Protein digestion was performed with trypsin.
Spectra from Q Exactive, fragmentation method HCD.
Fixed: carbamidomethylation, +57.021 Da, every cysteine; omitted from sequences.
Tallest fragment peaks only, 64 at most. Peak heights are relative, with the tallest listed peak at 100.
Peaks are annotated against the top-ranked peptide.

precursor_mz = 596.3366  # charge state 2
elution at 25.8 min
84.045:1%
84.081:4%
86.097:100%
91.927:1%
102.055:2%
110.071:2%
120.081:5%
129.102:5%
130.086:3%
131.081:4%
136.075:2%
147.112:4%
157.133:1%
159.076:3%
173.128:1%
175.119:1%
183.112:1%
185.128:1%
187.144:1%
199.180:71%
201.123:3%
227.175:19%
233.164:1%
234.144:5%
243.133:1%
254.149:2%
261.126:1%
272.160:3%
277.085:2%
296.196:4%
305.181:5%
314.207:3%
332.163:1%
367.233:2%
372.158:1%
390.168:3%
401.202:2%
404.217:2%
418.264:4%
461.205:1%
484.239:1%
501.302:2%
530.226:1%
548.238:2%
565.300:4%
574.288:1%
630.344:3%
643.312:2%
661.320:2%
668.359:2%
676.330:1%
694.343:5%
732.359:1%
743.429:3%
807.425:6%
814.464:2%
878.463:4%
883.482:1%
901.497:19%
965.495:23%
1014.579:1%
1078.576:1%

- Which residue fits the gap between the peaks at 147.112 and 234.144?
  The difference is 87.032, which corresponds to serine (S), residue mass 87.032.

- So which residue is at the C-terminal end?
  Lysine (K).

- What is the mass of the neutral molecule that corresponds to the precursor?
  First m/z − 1.00728, then × 2: 1190.659 Da.

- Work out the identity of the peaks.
  147.11 [y1+], 234.14 [y2+], 305.18 [y3+], 418.26 [y4+], 565.30 [y5+], 694.34 [y6+], 807.43 [y7+], 404.22 [y7++], 878.46 [y8+], 965.50 [y9+], 1078.58 [y10+], 227.18 [b2+], 314.21 [b3+], 129.10 [y1-H2O+], 130.09 [y1-NH3+], 501.30 [y5-CH4SO+], 630.34 [y6-CH4SO+], 676.33 [y6-H2O+], 743.43 [y7-CH4SO+], 814.46 [y8-CH4SO+], 901.50 [y9-CH4SO+], 1014.58 [y10-CH4SO+], 296.20 [b3-H2O+], 367.23 [b4-H2O+], 199.18 [a2+], 131.08 [internal SA-CO], 157.13 [internal AL-CO], 159.08 [internal SA], 173.13 [internal IS-CO], 183.11 [internal IS-H2O], 185.13 [internal AL], 201.12 [internal IS], 243.13 [internal LE], 254.15 [internal ISA-H2O], 261.13 [internal M[Oxidation]L], 272.16 [internal ISA], 277.09 [internal EM[Oxidation]], 332.16 [internal M[Oxidation]LA], 372.16 [internal LEM[Oxidation]-H2O], 390.17 [internal LEM[Oxidation]], 401.20 [internal SALE], 461.21 [internal ALEM[Oxidation]], 84.05 [imm E-H2O], 84.08 [imm K-NH3], 86.10 [imm L/I], 102.06 [imm E]

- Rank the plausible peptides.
  LISALEM[Oxidation]LASK (near certain)